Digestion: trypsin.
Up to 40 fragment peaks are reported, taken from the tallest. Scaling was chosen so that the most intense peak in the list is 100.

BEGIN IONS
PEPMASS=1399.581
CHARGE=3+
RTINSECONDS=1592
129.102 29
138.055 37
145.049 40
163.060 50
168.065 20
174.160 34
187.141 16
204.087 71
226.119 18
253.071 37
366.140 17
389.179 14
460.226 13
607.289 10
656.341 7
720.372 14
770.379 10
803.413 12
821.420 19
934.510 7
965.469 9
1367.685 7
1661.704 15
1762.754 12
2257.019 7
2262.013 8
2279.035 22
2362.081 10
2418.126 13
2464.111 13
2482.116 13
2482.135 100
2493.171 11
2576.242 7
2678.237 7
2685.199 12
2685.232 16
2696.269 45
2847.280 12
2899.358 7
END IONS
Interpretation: unknown
Neutral mass: 4195.721 Da